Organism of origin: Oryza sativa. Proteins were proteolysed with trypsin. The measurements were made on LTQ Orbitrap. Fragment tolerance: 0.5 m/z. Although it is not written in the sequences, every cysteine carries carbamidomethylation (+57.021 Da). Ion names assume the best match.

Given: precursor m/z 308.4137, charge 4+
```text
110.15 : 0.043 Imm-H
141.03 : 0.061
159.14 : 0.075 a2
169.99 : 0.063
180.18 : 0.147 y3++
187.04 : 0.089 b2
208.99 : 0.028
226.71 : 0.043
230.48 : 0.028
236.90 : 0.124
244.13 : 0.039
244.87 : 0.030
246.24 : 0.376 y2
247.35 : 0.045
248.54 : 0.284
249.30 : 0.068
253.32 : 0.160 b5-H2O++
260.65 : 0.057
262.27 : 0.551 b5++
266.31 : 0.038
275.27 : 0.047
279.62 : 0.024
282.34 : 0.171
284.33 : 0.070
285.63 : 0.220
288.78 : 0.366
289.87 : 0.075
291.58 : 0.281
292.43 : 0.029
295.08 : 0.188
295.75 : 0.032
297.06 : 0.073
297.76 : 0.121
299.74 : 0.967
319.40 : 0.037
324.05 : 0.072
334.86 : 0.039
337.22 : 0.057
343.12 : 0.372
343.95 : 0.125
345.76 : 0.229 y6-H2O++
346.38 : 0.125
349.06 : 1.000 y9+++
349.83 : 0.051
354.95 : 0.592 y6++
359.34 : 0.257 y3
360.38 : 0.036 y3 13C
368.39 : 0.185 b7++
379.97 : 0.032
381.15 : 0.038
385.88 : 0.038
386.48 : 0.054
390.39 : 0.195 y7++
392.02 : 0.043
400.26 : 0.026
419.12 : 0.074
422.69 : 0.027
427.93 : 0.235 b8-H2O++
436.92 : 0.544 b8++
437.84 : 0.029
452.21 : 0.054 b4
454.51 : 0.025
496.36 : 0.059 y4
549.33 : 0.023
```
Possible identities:
  GEHKAPDHLAR	near certain, 99%
Molecular formula: C52H83N19O16 | Error: -0.7 ppm | Explained intensity: 50% | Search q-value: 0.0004